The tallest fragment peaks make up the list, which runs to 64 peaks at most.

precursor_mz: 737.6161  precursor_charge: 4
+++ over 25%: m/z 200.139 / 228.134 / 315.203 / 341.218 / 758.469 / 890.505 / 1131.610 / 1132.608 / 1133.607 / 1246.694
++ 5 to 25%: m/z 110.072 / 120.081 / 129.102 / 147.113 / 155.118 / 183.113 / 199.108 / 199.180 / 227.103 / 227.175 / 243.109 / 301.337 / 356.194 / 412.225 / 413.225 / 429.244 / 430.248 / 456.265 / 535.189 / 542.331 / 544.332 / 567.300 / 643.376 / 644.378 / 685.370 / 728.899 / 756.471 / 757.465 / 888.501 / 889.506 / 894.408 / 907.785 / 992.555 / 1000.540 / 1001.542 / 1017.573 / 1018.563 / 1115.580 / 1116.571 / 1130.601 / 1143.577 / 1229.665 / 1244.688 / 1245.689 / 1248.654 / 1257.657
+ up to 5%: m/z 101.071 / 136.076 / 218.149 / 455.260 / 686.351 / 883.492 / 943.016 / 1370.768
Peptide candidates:
1) PECWDGEHDIETPYGLLHVVIRGSPK (confidence 60%)
Peak assignments: 147.113 y1; 756.471 y7; 883.492 y16++; 1130.601 y20++; 907.785 y24+++; 227.103 b2; 535.189 b9++; 129.102 y1-H2O; 544.332 y10-H2O++; 199.108 a2; 110.072 imm H; 136.076 imm Y

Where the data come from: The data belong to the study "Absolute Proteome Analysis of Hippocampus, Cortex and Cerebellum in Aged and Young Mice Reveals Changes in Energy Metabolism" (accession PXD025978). The sample derives from Mus musculus. Sample conditions: strain: C57BL/10J; extract: SDS lysate, MED FASP LysC and trypsin digest. Digestion protease: trypsin. Measured on Q Exactive HF (HCD).